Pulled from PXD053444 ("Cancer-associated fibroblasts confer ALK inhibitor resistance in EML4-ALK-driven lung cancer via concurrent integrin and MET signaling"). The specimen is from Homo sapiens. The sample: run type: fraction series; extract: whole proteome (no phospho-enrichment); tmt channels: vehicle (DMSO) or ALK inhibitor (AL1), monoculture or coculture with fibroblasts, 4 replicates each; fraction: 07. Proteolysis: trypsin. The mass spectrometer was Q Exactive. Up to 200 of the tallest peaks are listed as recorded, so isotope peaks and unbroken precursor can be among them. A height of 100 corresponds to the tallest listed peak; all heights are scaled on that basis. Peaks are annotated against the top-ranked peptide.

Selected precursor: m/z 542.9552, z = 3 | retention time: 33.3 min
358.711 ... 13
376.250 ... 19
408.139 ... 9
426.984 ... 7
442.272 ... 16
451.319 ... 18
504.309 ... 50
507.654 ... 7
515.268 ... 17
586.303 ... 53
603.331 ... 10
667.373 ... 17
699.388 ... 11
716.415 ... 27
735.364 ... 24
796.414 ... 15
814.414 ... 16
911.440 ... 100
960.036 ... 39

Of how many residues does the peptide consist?
A total of 11 residues.

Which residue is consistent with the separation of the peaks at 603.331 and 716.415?
That is a gap of 113.084, so it matches leucine or isoleucine (L/I) (residue mass 113.084).

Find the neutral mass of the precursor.
The neutral mass is 1625.844 Da, from (m/z − 1.00728) × 3.

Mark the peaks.
603.331 [y5], 716.415 [y6], 358.711 [y6++], 376.250 [b1], 504.309 [b2], 667.373 [b3], 796.414 [b4], 911.440 [b5], 515.268 [y4-NH3], 586.303 [y5-NH3], 699.388 [y6-NH3], 814.414 [y7-NH3], 408.139 [int(YED)]

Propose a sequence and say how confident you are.
(tmtpro)-AQYEDIANRSR
Confidence: almost certain

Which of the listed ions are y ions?
y5 and y6.

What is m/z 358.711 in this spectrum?
m/z: 358.711 | Ion: y6++ | Description: the last 6 residues (IANRSR), charge 2+

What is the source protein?
Keratin, type II cytoskeletal 75 (KRT75, O95678), residues 325 to 335; it is shared, with other genes numbering 1.

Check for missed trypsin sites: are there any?
1, C-terminal to R9.